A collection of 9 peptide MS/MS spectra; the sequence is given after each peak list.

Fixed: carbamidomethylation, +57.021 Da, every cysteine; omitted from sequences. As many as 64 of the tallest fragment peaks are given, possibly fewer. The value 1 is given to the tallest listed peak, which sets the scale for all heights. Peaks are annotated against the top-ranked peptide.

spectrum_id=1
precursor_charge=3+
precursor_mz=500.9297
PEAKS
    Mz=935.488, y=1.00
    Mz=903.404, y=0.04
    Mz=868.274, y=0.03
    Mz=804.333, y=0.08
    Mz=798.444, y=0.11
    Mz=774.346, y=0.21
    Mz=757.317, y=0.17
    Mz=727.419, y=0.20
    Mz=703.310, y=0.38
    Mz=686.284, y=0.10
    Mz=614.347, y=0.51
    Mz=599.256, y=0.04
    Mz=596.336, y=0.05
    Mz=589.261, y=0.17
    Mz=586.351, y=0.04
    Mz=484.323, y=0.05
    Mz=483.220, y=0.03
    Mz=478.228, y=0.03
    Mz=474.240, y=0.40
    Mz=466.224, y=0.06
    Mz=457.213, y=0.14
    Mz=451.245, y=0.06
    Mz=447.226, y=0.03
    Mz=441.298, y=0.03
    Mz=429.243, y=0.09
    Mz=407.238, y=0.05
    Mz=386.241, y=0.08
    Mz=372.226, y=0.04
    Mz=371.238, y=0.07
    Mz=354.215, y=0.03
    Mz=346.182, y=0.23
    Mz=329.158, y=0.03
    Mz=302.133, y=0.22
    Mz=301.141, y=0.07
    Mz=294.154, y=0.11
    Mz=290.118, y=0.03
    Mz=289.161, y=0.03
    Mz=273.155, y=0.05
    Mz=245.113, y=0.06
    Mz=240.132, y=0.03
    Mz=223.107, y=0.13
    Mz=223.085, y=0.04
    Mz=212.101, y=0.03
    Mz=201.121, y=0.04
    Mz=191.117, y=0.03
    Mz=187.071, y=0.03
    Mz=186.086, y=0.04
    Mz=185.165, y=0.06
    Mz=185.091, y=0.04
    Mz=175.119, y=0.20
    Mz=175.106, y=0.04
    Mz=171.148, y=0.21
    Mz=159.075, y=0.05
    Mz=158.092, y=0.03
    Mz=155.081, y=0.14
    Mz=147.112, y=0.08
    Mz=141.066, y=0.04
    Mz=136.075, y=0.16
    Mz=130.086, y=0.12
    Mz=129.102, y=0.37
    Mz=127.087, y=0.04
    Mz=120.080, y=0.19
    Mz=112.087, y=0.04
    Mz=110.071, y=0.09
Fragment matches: 175.119 is y_1, 289.161 is y_2, 346.182 is y_3, 474.240 is y_4, 589.261 is y_5, 703.310 is y_6, 774.346 is y_7, 273.155 is b_3, 372.226 is b_4, 614.347 is b_6, 158.092 is y_1-NH3, 329.158 is y_3-NH3, 457.213 is y_4-NH3, 686.284 is y_6-NH3, 757.317 is y_7-NH3, 354.215 is b_4-H2O, 596.336 is b_6-H2O, 586.351 is a_6, 112.087 is immonium R-NH3
Likeliest peptide: SGKVEILANDQGNR (confidence 99%)

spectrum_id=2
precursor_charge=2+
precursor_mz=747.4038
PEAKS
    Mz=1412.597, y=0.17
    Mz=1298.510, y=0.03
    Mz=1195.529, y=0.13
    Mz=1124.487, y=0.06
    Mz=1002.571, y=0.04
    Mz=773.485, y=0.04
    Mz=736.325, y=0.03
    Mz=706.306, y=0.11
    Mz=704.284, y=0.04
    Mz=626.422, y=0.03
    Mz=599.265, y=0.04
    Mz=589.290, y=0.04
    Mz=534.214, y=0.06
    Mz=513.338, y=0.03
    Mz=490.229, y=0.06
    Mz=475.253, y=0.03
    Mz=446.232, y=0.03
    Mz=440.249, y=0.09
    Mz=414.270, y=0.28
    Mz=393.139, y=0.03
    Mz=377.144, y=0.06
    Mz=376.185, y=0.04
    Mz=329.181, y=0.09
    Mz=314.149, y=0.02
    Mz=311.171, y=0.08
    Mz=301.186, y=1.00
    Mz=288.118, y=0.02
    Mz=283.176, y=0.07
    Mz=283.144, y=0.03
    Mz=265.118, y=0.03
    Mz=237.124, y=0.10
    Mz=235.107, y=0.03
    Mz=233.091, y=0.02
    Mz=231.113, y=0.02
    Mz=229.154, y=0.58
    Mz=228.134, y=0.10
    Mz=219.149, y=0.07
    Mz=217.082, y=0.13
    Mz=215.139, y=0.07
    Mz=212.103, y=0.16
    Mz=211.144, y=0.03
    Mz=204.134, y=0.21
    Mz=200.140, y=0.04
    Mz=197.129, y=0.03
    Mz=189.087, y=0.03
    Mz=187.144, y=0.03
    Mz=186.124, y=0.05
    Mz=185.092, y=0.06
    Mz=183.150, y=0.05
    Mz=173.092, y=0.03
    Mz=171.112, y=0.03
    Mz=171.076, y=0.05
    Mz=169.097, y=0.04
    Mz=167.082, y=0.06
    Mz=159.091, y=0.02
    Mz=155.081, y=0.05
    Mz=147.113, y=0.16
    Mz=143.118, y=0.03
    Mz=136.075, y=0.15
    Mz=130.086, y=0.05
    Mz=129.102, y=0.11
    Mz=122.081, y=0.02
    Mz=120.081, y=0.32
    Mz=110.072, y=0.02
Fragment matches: 147.113 is y_1, 204.134 is y_2, 301.186 is y_3, 414.270 is y_4, 513.338 is y_5, 626.422 is y_6, 773.485 is y_7, 228.134 is b_3, 329.181 is b_4, 129.102 is y_1-H2O, 130.086 is y_1-NH3, 186.124 is y_2-H2O, 283.176 is y_3-H2O, 311.171 is b_4-H2O, 704.284 is b_7-NH3, 200.140 is a_3, 143.118 is int(GL-CO), 155.081 is int(PG), 171.112 is int(GL), 183.150 is int(LP-CO), 187.144 is int(LT-CO), 197.129 is int(LT-H2O), 211.144 is int(LP), 215.139 is int(LT), 237.124 is int(TY-CO), 265.118 is int(TY), 376.185 is int(DFL), 377.144 is int(NDF), 393.139 is int(YND), 475.253 is int(DFLV), 490.229 is int(NDFL), 120.081 is immonium F, 136.075 is immonium Y
Likeliest peptide: GGLTYNDFLVLPGK (confidence 99%)

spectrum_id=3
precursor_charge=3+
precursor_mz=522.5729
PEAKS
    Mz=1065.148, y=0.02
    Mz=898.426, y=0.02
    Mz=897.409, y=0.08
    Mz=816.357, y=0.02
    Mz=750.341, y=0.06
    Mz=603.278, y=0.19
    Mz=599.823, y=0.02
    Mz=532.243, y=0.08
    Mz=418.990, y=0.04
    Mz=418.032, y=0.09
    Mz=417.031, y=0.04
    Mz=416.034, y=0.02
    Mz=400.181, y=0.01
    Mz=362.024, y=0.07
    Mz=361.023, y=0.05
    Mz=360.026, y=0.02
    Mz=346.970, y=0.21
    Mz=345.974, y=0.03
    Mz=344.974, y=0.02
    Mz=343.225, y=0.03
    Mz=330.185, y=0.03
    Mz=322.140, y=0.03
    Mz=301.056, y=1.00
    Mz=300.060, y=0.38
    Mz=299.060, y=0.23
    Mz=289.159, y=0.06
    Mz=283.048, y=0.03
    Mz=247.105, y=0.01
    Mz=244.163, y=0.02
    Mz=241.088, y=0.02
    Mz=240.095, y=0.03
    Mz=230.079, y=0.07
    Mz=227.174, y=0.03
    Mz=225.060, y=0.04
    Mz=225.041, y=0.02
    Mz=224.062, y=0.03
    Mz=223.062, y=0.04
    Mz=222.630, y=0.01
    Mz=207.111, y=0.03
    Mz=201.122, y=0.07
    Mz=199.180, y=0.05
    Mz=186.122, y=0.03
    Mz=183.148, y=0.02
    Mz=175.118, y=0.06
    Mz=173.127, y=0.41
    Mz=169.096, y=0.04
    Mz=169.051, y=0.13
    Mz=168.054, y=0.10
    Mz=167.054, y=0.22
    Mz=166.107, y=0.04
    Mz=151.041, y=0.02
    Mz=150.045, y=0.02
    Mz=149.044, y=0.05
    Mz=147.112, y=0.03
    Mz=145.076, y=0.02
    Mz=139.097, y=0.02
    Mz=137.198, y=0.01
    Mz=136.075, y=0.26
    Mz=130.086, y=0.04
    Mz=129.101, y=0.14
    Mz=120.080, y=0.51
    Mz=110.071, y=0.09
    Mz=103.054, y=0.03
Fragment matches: 175.118 is y_1, 289.159 is y_2, 532.243 is y_4, 603.278 is y_5, 750.341 is y_6, 897.409 is y_7, 201.122 is b_2, 816.357 is b_7, 173.127 is a_2, 120.080 is immonium F, 136.075 is immonium Y
Likeliest peptide: SLSAYM[Oxidation]FFANENR (confidence 99%)

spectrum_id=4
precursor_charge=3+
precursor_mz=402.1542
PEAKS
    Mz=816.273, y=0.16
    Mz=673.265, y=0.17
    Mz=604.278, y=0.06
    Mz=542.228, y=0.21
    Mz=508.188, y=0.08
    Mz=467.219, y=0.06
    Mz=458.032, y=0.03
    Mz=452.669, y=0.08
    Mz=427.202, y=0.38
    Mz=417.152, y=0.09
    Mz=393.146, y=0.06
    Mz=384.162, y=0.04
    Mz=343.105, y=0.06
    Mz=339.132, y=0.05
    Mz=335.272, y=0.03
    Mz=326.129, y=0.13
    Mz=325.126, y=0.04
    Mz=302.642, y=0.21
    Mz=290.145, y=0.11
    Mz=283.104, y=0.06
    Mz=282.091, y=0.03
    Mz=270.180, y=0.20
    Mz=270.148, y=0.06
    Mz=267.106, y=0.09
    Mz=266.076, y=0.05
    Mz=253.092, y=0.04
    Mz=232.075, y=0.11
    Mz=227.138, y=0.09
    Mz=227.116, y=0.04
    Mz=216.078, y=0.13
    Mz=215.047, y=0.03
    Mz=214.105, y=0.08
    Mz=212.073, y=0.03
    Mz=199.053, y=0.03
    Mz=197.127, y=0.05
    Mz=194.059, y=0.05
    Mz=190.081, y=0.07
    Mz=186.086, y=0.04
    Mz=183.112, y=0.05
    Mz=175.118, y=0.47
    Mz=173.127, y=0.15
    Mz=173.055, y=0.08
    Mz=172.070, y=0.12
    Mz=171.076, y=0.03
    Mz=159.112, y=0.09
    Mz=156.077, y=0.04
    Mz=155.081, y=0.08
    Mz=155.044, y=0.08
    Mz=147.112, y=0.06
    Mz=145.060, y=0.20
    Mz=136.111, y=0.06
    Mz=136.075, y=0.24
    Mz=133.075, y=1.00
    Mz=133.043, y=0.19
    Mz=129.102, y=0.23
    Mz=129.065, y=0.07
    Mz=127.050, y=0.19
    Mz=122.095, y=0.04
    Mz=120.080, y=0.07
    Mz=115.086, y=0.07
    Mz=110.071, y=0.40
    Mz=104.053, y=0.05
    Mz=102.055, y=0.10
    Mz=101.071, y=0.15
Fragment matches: 175.118 is y_1, 290.145 is y_2, 427.202 is y_3, 214.105 is y_3++, 542.228 is y_4, 673.265 is y_5, 417.152 is y_6++, 452.669 is y_7++, 173.055 is b_2, 816.273 is y_6-NH3, 508.188 is y_8-NH3++, 155.044 is b_2-H2O, 283.104 is b_3-H2O, 145.060 is a_2, 101.071 is immonium Q, 104.053 is immonium M, 110.071 is immonium H, 133.043 is immonium C(cam)
Likeliest peptide: DGQACMDHDR (confidence 99%)

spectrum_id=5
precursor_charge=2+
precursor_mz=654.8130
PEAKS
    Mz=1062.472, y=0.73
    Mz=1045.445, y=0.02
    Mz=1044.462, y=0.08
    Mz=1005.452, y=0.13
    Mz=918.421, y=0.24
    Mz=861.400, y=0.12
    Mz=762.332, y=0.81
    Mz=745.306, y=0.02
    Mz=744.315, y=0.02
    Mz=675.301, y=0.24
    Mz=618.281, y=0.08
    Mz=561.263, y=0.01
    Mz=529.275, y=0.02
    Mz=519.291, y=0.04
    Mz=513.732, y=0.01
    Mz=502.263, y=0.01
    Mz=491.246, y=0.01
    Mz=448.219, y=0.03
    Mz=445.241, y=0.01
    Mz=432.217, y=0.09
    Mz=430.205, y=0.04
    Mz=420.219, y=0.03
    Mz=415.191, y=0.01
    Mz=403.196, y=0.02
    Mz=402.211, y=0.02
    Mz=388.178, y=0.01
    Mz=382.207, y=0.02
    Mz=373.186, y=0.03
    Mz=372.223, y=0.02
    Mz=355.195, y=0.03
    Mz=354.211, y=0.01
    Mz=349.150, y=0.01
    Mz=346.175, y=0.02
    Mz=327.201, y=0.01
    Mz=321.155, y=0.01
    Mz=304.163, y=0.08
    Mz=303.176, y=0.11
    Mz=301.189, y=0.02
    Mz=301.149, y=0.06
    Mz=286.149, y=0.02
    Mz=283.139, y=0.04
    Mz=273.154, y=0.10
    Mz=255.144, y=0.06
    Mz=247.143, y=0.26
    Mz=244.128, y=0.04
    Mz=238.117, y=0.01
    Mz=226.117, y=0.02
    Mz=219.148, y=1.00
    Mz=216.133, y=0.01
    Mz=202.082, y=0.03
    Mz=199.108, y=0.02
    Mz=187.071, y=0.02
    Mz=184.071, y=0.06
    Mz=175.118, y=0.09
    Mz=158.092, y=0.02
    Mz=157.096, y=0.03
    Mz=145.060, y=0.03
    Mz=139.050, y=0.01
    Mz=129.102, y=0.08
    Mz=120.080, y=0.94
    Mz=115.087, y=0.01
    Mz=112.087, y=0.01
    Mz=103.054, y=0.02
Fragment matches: 175.118 is y_1, 303.176 is y_3, 432.217 is y_4, 561.263 is y_5, 618.281 is y_6, 675.301 is y_7, 762.332 is y_8, 861.400 is y_9, 918.421 is y_10, 1005.452 is y_11, 1062.472 is y_12, 247.143 is b_2, 304.163 is b_3, 448.219 is b_5, 158.092 is y_1-NH3, 286.149 is y_3-NH3, 415.191 is y_4-NH3, 744.315 is y_8-H2O, 745.306 is y_8-NH3, 1044.462 is y_12-H2O, 373.186 is b_4-H2O, 430.205 is b_5-H2O, 529.275 is b_6-H2O, 1045.445 is b_12-H2O, 219.148 is a_2, 420.219 is a_5, 129.102 is int(VG-CO), 145.060 is int(GS), 157.096 is int(VG), 184.071 is int(GSG-H2O), 187.071 is int(GE), 202.082 is int(GSG), 226.117 is int(VGS-H2O), 244.128 is int(VGS), 301.149 is int(VGSG), 112.087 is immonium R-NH3, 120.080 is immonium F
Likeliest peptide: FVGSGVSGGEEGAR (confidence 99%)

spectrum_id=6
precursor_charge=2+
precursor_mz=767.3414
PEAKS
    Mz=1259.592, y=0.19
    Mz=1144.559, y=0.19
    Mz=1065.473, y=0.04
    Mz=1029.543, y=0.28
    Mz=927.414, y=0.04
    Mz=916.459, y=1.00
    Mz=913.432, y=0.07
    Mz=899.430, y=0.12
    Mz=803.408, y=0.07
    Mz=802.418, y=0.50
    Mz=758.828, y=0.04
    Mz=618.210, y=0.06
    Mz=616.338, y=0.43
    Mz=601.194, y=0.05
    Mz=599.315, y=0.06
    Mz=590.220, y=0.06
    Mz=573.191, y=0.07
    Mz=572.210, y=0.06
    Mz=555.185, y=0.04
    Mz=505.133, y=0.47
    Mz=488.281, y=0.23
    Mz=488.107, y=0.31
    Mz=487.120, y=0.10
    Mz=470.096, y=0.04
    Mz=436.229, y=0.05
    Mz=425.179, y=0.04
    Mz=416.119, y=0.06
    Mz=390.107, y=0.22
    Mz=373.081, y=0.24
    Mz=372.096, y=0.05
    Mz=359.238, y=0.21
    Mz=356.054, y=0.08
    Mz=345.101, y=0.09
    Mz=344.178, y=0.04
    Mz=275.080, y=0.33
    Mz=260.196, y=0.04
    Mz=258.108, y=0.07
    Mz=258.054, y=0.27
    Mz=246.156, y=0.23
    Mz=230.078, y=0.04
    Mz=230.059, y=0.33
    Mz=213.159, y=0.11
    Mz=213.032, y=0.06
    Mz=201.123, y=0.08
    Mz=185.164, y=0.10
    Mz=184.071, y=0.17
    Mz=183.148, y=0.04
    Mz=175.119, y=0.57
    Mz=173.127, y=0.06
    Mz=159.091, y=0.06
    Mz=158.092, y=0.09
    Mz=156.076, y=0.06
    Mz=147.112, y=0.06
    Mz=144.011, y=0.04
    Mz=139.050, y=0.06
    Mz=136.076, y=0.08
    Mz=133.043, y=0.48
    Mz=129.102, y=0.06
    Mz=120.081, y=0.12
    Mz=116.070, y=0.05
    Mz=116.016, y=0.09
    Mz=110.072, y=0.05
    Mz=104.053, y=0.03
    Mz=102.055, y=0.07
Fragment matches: 175.119 is y_1, 246.156 is y_2, 359.238 is y_3, 488.281 is y_4, 616.338 is y_5, 802.418 is y_6, 916.459 is y_7, 1029.543 is y_8, 1144.559 is y_9, 1259.592 is y_10, 275.080 is b_2, 390.107 is b_3, 505.133 is b_4, 618.210 is b_5, 158.092 is y_1-NH3, 599.315 is y_5-NH3, 899.430 is y_7-NH3, 258.054 is b_2-NH3, 372.096 is b_3-H2O, 373.081 is b_3-NH3, 487.120 is b_4-H2O, 488.107 is b_4-NH3, 601.194 is b_5-NH3, 133.043 is a_1, 590.220 is a_5, 758.828 is prec-NH3++, 230.078 is int(ND), 258.108 is int(QE), 345.101 is int(NDD), 102.055 is immonium E, 159.091 is immonium W
Likeliest peptide: CNDDINWQELAR (confidence 99%)

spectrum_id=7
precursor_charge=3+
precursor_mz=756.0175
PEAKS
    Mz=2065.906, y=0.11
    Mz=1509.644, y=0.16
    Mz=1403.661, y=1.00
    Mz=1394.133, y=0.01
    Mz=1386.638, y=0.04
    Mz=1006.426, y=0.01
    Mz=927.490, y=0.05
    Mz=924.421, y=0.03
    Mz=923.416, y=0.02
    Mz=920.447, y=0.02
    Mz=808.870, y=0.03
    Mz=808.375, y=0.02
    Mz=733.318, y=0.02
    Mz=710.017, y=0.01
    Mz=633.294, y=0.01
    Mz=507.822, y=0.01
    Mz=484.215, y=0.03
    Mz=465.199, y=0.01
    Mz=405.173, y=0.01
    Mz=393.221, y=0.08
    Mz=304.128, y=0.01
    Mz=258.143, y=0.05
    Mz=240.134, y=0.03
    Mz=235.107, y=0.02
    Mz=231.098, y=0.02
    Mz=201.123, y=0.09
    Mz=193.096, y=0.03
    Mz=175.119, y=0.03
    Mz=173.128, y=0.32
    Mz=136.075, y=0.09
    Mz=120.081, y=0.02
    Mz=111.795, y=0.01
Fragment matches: 175.119 is y_1, 393.221 is y_3, 920.447 is y_8, 1403.661 is y_12, 808.375 is y_14++, 923.416 is y_16++, 2065.906 is y_18, 201.123 is b_2, 258.143 is b_3, 1386.638 is y_12-NH3, 240.134 is b_3-H2O, 633.294 is b_6-H2O, 173.128 is a_2, 231.098 is int(TE), 484.215 is int(DPRD), 120.081 is immonium F, 136.075 is immonium Y, 808.870 is y_14++ M+1
Likeliest peptide: SLGYTEPDPRDDLNGQDFAR (confidence 90%)

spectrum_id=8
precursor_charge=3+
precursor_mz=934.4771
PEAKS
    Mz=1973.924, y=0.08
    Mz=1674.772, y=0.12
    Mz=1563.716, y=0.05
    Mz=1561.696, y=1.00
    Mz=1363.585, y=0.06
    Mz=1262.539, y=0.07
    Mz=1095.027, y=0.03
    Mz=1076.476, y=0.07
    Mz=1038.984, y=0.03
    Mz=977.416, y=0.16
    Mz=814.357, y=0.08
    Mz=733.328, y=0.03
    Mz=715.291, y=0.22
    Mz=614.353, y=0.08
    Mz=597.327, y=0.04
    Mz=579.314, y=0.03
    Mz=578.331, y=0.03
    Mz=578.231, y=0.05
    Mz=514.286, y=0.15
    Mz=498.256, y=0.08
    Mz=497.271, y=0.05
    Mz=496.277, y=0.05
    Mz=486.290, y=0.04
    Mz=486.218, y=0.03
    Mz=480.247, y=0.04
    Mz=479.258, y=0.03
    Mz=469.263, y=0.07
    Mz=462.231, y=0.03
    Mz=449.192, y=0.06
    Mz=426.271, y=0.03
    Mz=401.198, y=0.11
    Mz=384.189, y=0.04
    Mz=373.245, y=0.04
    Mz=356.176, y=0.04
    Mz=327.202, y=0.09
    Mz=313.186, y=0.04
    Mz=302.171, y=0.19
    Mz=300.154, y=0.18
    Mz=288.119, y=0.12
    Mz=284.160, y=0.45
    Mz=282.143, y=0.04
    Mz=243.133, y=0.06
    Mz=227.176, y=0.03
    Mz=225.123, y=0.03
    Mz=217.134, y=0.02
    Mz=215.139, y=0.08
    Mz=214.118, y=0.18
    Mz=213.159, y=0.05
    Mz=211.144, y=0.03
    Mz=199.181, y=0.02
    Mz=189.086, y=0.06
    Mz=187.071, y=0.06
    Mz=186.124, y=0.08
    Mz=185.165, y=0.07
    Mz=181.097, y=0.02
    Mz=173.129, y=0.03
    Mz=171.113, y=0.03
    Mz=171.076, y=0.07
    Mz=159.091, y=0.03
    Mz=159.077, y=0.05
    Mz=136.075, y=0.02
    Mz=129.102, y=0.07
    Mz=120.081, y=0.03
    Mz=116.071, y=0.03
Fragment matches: 449.192 is y_3, 578.231 is y_4, 715.291 is y_5, 814.357 is y_6, 977.416 is y_7, 1076.476 is y_8, 1262.539 is y_10, 1363.585 is y_11, 1561.696 is y_13, 1674.772 is y_14, 1973.924 is y_17, 189.086 is b_2, 302.171 is b_3, 614.353 is b_6, 171.076 is b_2-H2O, 284.160 is b_3-H2O, 497.271 is b_5-H2O, 498.256 is b_5-NH3, 597.327 is b_6-NH3, 159.077 is int(TG), 185.165 is int(LV-CO), 186.124 is int(VN-CO), 187.071 is int(GE), 199.181 is int(LL-CO), 211.144 is int(LP), 213.159 is int(LV), 214.118 is int(VN), 215.139 is int(TL), 225.123 is int(EL-H2O), 227.176 is int(LL), 243.133 is int(EL), 282.143 is int(GEL-H2O), 288.119 is int(TGE), 300.154 is int(GEL), 313.186 is int(VNV), 327.202 is int(LVN), 401.198 is int(LTGE), 426.271 is int(LVNV), 486.218 is int(PTTGE), 136.075 is immonium Y
Likeliest peptide: STLVNVLTGELLPTTGEVYVHENCR (confidence 99%)

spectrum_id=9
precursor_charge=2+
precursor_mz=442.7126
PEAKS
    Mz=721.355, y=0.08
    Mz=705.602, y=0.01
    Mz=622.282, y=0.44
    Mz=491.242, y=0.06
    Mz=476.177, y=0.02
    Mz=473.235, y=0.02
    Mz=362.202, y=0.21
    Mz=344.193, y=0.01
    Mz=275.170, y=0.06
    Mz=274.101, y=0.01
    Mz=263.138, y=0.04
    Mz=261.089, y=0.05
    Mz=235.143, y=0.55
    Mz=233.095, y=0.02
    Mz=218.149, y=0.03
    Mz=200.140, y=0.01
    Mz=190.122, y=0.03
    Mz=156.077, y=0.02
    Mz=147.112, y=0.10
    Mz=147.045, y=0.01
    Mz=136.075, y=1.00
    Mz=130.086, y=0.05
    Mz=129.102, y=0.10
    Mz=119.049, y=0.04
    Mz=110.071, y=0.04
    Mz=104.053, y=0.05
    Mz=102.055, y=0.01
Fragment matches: 147.112 is y_1, 218.149 is y_2, 275.170 is y_3, 362.202 is y_4, 491.242 is y_5, 622.282 is y_6, 721.355 is y_7, 263.138 is b_2, 129.102 is y_1-H2O, 130.086 is y_1-NH3, 200.140 is y_2-H2O, 344.193 is y_4-H2O, 473.235 is y_5-H2O, 235.143 is a_2, 233.095 is int(ME-CO), 261.089 is int(ME), 274.101 is int(ESG), 102.055 is immonium E, 104.053 is immonium M, 136.075 is immonium Y
Likeliest peptide: YVMESGAK (confidence 99%)

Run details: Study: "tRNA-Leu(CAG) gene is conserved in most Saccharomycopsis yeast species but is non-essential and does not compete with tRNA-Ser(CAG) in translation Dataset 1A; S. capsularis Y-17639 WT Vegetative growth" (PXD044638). The sample material stems from Saccharomycopsis capsularis. Enzyme used for proteolysis: trypsin. The data come from Q Exactive. These are deconvoluted peaks, so an ion of higher charge, the precursor included, can appear at its 1+ m/z.